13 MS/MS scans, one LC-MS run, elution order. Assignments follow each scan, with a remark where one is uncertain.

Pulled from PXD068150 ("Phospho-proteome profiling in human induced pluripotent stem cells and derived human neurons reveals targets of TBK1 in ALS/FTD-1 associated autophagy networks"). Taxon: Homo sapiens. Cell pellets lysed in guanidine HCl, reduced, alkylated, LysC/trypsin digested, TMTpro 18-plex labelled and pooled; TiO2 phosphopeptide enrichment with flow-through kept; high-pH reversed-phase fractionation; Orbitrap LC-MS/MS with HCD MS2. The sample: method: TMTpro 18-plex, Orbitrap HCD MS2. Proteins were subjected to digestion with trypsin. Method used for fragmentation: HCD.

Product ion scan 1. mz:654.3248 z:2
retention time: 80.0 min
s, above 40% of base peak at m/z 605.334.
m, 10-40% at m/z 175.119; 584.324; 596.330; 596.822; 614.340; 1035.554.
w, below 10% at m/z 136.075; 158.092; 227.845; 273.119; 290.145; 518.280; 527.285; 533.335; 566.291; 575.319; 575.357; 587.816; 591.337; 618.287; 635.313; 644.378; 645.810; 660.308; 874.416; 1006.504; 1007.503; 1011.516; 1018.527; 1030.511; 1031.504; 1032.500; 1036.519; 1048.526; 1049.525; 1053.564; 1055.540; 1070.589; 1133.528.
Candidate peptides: {"[TMTpro]-NRS[Phospho]YIDR": "98%"}
Theoretical neutral mass: 1306.6356 Da
Bonds covered: 4 of 6
Species: Homo sapiens
Neutral mass: 1306.635 Da
Order not shown by the fragments: N1-R2, Y4-I5
Peak annotations: 175.119 [y1], 290.145 [y2], 566.291 [y4], 575.357 [b2], 1133.528 [b6], 158.092 [y1-NH3], 273.119 [y2-NH3], 635.313 [y5-H3PO4], 644.378 [b3-H3PO4], 1035.554 [b6-H3PO4], 518.280 [b6-H3PO4++], 605.334 [parent-H3PO4++], 645.810 [parent-NH3++], 136.075 [immonium Y]

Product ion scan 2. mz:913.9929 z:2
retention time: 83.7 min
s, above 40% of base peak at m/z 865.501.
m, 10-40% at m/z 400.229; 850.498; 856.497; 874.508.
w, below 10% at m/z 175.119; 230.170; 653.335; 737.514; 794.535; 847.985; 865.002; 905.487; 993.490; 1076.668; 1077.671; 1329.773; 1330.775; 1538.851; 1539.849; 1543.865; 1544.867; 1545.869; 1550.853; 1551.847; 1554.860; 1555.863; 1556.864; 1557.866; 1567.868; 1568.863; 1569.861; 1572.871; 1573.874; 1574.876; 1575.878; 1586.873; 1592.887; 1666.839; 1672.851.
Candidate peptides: {"[TMTpro]-K[TMTpro]GPGQPSS[Phospho]PQR": "80%", "[TMTpro]-K[TMTpro]GPGQPS[Phospho]SPQR": "10%"}
The fragments leave the site open.
Species: Homo sapiens
Neutral mass: 1825.971 Da
Peak annotations (best match): 175.119 [y1], 400.229 [y3], 737.514 [b1], 794.535 [b2], 1076.668 [b5], 653.335 [y6-H3PO4], 1329.773 [b8-H3PO4], 865.002 [parent-H3PO4++], 1077.671 [b5 iso1]

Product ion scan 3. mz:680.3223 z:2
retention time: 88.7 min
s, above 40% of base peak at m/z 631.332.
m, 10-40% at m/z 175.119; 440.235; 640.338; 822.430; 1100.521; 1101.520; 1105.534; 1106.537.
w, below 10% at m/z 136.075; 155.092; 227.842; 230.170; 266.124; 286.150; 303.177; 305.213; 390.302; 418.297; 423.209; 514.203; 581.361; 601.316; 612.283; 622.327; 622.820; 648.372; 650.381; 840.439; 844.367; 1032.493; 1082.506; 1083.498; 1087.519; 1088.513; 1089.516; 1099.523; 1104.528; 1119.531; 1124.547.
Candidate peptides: {"[TMTpro]-LYS[Phospho]GDHQR": "99%"}
Theoretical neutral mass: 1358.6305 Da
Bonds covered: 6 of 7
Species: Homo sapiens
Neutral mass: 1358.630 Da
Order not shown by the fragments: G4-D5
Peak annotations: 175.119 [y1], 303.177 [y2], 440.235 [y3], 612.283 [y5], 418.297 [b1], 581.361 [b2], 286.150 [y2-NH3], 423.209 [y3-NH3], 844.367 [y7-H3PO4], 650.381 [b3-H3PO4], 822.430 [b5-H3PO4], 390.302 [a1], 631.332 [parent-H3PO4++], 266.124 [internal HQ], 136.075 [immonium Y], 305.213 [intact tag]

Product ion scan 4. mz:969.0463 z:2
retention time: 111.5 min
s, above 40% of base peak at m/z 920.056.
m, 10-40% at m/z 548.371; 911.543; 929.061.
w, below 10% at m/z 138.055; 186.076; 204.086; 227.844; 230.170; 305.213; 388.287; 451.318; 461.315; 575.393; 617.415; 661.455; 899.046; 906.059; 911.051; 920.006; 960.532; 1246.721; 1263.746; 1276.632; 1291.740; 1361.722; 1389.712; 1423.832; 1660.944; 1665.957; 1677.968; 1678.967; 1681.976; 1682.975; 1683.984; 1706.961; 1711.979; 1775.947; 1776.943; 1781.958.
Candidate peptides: {"[TMTpro]-RRES[Phospho]LSYIPK[TMTpro]": "90%", "[TMTpro]-RRESLS[Phospho]YIPK[TMTpro]": "5%"}
The fragments leave the site open.
Theoretical neutral mass: 1936.0792 Da
Bonds covered: 6 of 9
Species: Homo sapiens
Neutral mass: 1936.078 Da
Order not shown by the fragments: E3-L5, S6-Y7
Peak annotations (best match): 451.318 [y1], 548.371 [y2], 661.455 [y3], 911.543 [y5], 461.315 [b1], 617.415 [b2], 1276.632 [b7], 1389.712 [b8], 1291.740 [b8-H3PO4], 1361.722 [a8], 920.056 [parent-H3PO4++], 960.532 [parent-NH3++], 305.213 [intact tag]

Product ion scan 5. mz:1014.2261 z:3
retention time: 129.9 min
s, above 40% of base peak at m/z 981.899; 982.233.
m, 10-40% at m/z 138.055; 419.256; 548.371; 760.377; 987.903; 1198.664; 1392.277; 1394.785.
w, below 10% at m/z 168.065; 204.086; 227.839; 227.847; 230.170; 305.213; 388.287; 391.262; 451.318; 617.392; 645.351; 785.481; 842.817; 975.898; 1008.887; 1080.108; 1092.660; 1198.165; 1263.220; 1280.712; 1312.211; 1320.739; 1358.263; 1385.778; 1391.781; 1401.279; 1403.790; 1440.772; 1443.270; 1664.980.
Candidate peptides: {"[TMTpro]-NPEDK[TMTpro]SPQLSLSPRPAS[Phospho]PK[TMTpro]": "70%", "[TMTpro]-NPEDK[TMTpro]SPQLSLS[Phospho]PRPASPK[TMTpro]": "10%", "[TMTpro]-NPEDK[TMTpro]S[Phospho]PQLSLSPRPASPK[TMTpro]": "5%", "another sequence or form": "15%"}
The fragments leave the site open.
Species: Homo sapiens
Neutral mass: 3039.656 Da
Peak annotations (best match): 451.318 [y1], 548.371 [y2], 1198.664 [y16++], 419.256 [b1], 645.351 [b3], 760.377 [b4], 617.392 [y3-H3PO4], 785.481 [y5-H3PO4], 1198.165 [b17-H3PO4++], 391.262 [a1], 305.213 [intact tag]

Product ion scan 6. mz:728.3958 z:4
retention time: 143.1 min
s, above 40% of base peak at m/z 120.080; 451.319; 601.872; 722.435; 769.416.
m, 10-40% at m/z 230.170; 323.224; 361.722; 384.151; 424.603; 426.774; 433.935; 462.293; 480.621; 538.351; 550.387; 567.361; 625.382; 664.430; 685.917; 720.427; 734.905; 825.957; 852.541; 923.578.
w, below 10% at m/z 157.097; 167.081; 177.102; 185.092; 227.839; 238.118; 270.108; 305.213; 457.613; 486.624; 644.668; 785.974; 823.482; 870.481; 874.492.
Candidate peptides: {"[TMTpro]-K[TMTpro]DAPIS[Phospho]PASIASSSSTPSSK[TMTpro]": "99%"}
Theoretical neutral mass: 2909.5569 Da
Bonds covered: 10 of 19
Species: Homo sapiens
Neutral mass: 2909.554 Da
Order not shown by the fragments: K1-D2, P4-I5, S6-A8, S9-A11
Peak annotations: 451.319 [y1], 538.351 [y2], 625.382 [y3], 722.435 [y4], 361.722 [y4++], 823.482 [y5], 852.541 [b2], 426.774 [b2++], 923.578 [b3], 462.293 [b3++], 567.361 [b5++], 734.905 [b8++], 870.481 [b11++], 601.872 [b6-H3PO4++], 685.917 [b8-H3PO4++], 769.416 [b9-H2O++], 785.974 [b10-H3PO4++], 825.957 [b10-H2O++], 157.097 [internal PS-CO], 167.081 [internal PS-H2O], 185.092 [internal PS], 305.213 [intact tag]

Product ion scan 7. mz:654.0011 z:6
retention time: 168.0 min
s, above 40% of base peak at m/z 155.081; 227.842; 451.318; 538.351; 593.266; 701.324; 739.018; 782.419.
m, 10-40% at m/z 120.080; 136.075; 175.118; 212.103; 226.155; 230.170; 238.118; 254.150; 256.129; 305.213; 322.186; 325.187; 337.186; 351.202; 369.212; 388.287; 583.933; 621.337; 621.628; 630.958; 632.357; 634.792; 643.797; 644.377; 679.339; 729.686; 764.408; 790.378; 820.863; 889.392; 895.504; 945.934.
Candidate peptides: {"[TMTpro]-RNS[Phospho]PM[Oxidation]AQTPPC[Carbamidomethyl]HLPNIPGVTSPGTLIEDSK[TMTpro]": "80%", "[TMTpro]-RNSPM[Oxidation]AQT[Phospho]PPC[Carbamidomethyl]HLPNIPGVTSPGTLIEDSK[TMTpro]": "10%"}
The fragments leave the site open.
Species: Homo sapiens
Neutral mass: 3917.963 Da
Peak annotations (best match): 451.318 [y1], 538.351 [y2], 782.419 [y4], 895.504 [y5], 632.357 [y9++], 593.266 [b7++], 643.797 [b8++], 820.863 [b11++], 889.392 [b12++], 945.934 [b13++], 630.958 [b13+++], 701.324 [b15+++], 739.018 [b16+++], 790.378 [b18+++], 764.408 [y4-H2O], 644.377 [b3-H3PO4], 634.792 [b8-H2O++], 155.081 [internal PG], 212.103 [internal PN], 238.118 [internal PGT-H2O], 254.150 [internal PGV], 256.129 [internal PGT], 325.187 [internal LPN], 369.212 [internal PGTL], 305.213 [intact tag]

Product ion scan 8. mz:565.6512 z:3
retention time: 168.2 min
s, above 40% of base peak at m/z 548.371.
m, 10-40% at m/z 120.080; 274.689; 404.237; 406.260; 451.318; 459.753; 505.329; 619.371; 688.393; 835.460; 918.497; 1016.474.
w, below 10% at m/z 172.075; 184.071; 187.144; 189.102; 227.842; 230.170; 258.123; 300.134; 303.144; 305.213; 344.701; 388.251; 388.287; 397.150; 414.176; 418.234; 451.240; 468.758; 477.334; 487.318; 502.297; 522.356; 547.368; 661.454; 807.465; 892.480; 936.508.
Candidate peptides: {"[TMTpro]-TVNS[Phospho]FTIPK[TMTpro]": "99%"}
Theoretical neutral mass: 1693.9301 Da
Bonds covered: 6 of 8
Species: Homo sapiens
Neutral mass: 1693.932 Da
Order not shown by the fragments: S4-T6
Peak annotations: 451.318 [y1], 548.371 [y2], 274.689 [y2++], 661.454 [y3], 406.260 [b1], 505.329 [b2], 619.371 [b3], 487.318 [b2-H2O], 688.393 [b4-H3PO4], 835.460 [b5-H3PO4], 936.508 [b6-H3PO4], 1016.474 [b6-H2O], 477.334 [a2], 120.080 [immonium F], 305.213 [intact tag]

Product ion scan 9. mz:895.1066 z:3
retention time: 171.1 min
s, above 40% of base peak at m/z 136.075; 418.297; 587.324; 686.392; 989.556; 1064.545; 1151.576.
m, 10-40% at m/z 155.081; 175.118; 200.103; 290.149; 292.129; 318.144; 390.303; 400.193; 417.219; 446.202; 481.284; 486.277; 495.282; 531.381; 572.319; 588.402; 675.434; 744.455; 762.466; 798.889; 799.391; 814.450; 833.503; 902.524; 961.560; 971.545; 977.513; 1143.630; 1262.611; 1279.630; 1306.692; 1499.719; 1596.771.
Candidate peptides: {"[TMTpro]-LLGSSAS[Phospho]SPGYQSSYQVGINQR": "50%", "[TMTpro]-LLGSSASS[Phospho]PGYQSSYQVGINQR": "50%"}
The fragments leave the site open.
Species: Homo sapiens
Neutral mass: 2682.298 Da
Peak annotations (best match): 175.118 [y1], 417.219 [y3], 587.324 [y5], 686.392 [y6], 814.450 [y7], 977.513 [y8], 1064.545 [y9], 1151.576 [y10], 1279.630 [y11], 1499.719 [y13], 1596.771 [y14], 798.889 [y14++], 418.297 [b1], 531.381 [b2], 588.402 [b3], 675.434 [b4], 762.466 [b5], 833.503 [b6], 400.193 [y3-NH3], 1262.611 [y11-NH3], 744.455 [b5-H2O], 902.524 [b7-H3PO4], 989.556 [b8-H3PO4], 1143.630 [b10-H3PO4], 1306.692 [b11-H3PO4], 390.303 [a1], 155.081 [internal PG], 292.129 [internal YQ], 318.144 [internal PGY], 446.202 [internal PGYQ], 136.075 [immonium Y], 799.391 [y14++ iso1]

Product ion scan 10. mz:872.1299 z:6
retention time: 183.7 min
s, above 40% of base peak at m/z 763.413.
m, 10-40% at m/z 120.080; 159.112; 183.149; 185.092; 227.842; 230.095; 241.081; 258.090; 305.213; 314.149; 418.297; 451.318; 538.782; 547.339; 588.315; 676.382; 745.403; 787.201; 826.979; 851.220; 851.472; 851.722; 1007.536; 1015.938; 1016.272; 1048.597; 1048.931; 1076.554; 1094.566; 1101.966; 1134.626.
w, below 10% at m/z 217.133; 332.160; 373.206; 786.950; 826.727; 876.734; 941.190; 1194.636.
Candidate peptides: {"[TMTpro]-IEESPFSVEESSTTPC[Carbamidomethyl]PLLTGGRPLPTLEVK[TMTpro]PPDRPSS[Phospho]K[TMTpro]": "15%", "[TMTpro]-IEESPFSVEESSTTPC[Carbamidomethyl]PLLTGGRPLPTLEVK[TMTpro]PPDRPS[Phospho]SK[TMTpro]": "10%", "[TMTpro]-IEESPFSVEESSTT[Phospho]PC[Carbamidomethyl]PLLTGGRPLPTLEVK[TMTpro]PPDRPSSK[TMTpro]": "10%", "[TMTpro]-IEESPFSVEES[Phospho]STTPC[Carbamidomethyl]PLLTGGRPLPTLEVK[TMTpro]PPDRPSSK[TMTpro]": "5%", "another sequence or form": "60%"}
The fragments leave the site open.
Neutral mass: 5226.736 Da
Peak annotations (best match): 451.318 [y1], 1048.597 [y23+++], 418.297 [b1], 547.339 [b2], 676.382 [b3], 763.413 [b4], 1007.536 [b6], 1094.566 [b7], 745.403 [b4-H2O], 1076.554 [b7-H2O], 314.149 [internal SPF-H2O], 332.160 [internal SPF], 120.080 [immonium F], 305.213 [intact tag], 1048.931 [y23+++ iso1]

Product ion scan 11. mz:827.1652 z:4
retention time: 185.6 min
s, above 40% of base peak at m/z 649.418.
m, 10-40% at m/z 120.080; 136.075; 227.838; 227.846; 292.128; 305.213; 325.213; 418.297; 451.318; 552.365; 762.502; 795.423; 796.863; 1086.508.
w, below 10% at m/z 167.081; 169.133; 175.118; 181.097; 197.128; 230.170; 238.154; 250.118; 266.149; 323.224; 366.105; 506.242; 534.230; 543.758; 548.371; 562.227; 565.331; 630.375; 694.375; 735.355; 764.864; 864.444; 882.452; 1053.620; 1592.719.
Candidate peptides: {"[TMTpro]-LM[Oxidation]ETSM[Oxidation]GFSSNAPTS[Phospho]PVVYQLPTK[TMTpro]": "85%", "[TMTpro]-LM[Oxidation]ETSM[Oxidation]GFSSNAPT[Phospho]SPVVYQLPTK[TMTpro]": "10%"}
The fragments leave the site open.
Theoretical neutral mass: 3304.6258 Da
Bonds covered: 12 of 23
Species: Homo sapiens
Neutral mass: 3304.632 Da
Order not shown by the fragments: M6-G7, F8-A12, P13-V18, Y19-Q20
Peak annotations (best match): 451.318 [y1], 552.365 [y2], 649.418 [y3], 325.213 [y3++], 762.502 [y4], 1053.620 [y6], 418.297 [b1], 565.331 [b2], 694.375 [b3], 795.423 [b4], 882.452 [b5], 1086.508 [b7], 1592.719 [b12], 630.375 [b3-CH4SO], 864.444 [b5-H2O], 169.133 [internal PV-CO], 197.128 [internal PV], 292.128 [internal YQ], 366.105 [internal PTS[Phospho]], 562.227 [internal PTS[Phospho]PV], 120.080 [immonium F], 136.075 [immonium Y], 305.213 [intact tag]

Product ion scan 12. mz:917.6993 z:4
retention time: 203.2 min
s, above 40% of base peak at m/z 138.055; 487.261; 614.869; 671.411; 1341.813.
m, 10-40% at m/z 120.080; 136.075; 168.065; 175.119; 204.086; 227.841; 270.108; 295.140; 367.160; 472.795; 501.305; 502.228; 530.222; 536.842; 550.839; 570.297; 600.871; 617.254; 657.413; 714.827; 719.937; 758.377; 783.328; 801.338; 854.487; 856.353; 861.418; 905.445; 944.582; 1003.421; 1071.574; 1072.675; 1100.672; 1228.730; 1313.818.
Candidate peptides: {"[TMTpro]-RVVLGDGVQLPPGDYSTT[Phospho]PGGTLFSTT[Phospho]PGGTR": "55%", "[TMTpro]-RVVLGDGVQLPPGDYS[Phospho]TTPGGTLFSTT[Phospho]PGGTR": "20%", "[TMTpro]-RVVLGDGVQLPPGDYST[Phospho]TPGGTLFSTT[Phospho]PGGTR": "10%", "another sequence or form": "15%"}
The fragments leave the site open.
Species: Homo sapiens
Neutral mass: 3666.768 Da
Peak annotations (best match): 175.119 [y1], 487.261 [y5], 856.353 [y8], 1003.421 [y9], 714.827 [y14++], 944.582 [b6], 472.795 [b6++], 501.305 [b7++], 1100.672 [b8], 550.839 [b8++], 1228.730 [b9], 614.869 [b9++], 1341.813 [b10], 671.411 [b10++], 719.937 [b11++], 854.487 [b14++], 570.297 [y6-H3PO4], 758.377 [y8-H3PO4], 905.445 [y9-H3PO4], 1071.574 [b18-H3PO4++], 1072.675 [a8], 1313.818 [a10], 270.108 [internal PGD], 367.160 [internal PPGD], 530.222 [internal PPGDY], 617.254 [internal PPGDYS], 120.080 [immonium F], 136.075 [immonium Y]

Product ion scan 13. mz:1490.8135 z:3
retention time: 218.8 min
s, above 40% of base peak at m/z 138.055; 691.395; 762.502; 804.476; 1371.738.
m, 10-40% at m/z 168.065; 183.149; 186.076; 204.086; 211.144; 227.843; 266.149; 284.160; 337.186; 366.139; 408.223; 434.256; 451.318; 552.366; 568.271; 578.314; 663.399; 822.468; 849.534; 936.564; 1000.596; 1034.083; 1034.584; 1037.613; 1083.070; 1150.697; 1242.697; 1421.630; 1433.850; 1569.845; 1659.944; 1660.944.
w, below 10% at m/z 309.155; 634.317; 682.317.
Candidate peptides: {"[TMTpro]-ESGLLPVGGQEPPAAATSLLLPIQS[Phospho]PEPSVITSSPLTK[TMTpro]": "90%"}
Theoretical neutral mass: 4469.4207 Da
Bonds covered: 17 of 37
Species: Homo sapiens
Neutral mass: 4469.419 Da
Order not shown by the fragments: S2-G3, P6-V7, G8-Q10, P12-L21, P22-S25, P26-E27, P28-V30, P35-L36
Peak annotations: 451.318 [y1], 552.366 [y2], 762.502 [y4], 849.534 [y5], 936.564 [y6], 1037.613 [y7], 1150.697 [y8], 1433.850 [y11], 1659.944 [y13], 1083.070 [y17++], 434.256 [b1], 578.314 [b3], 691.395 [b4], 804.476 [b5], 1000.596 [b7], 1242.697 [b10], 1371.738 [b11], 1034.083 [y17-H3PO4++], 663.399 [a4], 183.149 [internal LP-CO], 211.144 [internal LP], 266.149 [internal PPA], 284.160 [internal PSV], 337.186 [internal PPAA], 408.223 [internal PPAAA], 568.271 [internal PVGGQE], 1034.584 [y17-H3PO4++ iso1], 1660.944 [y13 iso1]